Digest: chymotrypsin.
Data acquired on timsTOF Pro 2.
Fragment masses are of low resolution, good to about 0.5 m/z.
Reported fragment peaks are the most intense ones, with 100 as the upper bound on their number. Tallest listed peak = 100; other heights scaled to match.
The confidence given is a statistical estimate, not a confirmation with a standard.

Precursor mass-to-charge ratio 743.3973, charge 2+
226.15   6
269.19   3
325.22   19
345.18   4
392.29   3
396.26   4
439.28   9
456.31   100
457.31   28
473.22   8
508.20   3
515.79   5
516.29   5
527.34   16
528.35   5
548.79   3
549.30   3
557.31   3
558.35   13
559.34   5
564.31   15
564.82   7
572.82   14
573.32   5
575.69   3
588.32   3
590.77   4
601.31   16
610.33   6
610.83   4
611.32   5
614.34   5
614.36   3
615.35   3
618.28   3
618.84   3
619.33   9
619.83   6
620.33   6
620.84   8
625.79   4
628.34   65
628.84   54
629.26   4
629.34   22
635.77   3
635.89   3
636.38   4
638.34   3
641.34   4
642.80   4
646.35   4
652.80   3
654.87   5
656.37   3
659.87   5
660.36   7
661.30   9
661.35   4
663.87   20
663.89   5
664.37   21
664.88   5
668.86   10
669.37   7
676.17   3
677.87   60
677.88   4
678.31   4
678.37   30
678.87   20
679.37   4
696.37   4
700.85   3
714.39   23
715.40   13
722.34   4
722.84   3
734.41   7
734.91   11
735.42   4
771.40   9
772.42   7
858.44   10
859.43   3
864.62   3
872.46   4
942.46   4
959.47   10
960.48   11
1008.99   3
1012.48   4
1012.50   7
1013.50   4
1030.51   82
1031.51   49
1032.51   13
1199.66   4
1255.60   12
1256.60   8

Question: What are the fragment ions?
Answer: 456.31 y4 | 527.34 y5 +A | 628.34 y6 +T | 715.40 y7 +S | 664.37 y13 2+ | 345.18 b4 | 473.22 b5 +Q | 601.31 b6 +K | 714.39 b7 +L | 771.40 b8 +G | 858.44 b9 +S | 959.47 b10 +T | 1030.51 b11 +A | 564.31 b12 2+ +P | 1255.60 b13 +Q | 677.87 b14 2+ +V | 439.28 y4-NH3 | 610.33 y6-H2O | 696.37 b7-H2O | 942.46 b10-NH3 | 1012.50 b11-H2O | 573.32 a6 | 457.31 y4 iso1 | 528.35 y5 iso1 | 859.43 b9 iso1 | 1031.51 b11 iso1 | 1256.60 b13 iso1

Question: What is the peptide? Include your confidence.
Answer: TGEGQKLGSTAPQVL
P(correct): 0.99
Runners-up: none found

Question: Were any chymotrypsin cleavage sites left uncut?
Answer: Yes, 1: after L7.

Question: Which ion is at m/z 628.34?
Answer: What appears at m/z 628.34 is y6, namely the last 6 residues (TAPQVL), charge 1+.

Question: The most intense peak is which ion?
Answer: m/z 456.31 is identified as y4, representing the last 4 residues (PQVL), charge 1+.

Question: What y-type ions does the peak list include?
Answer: y4, y5, y6, y7 and y13.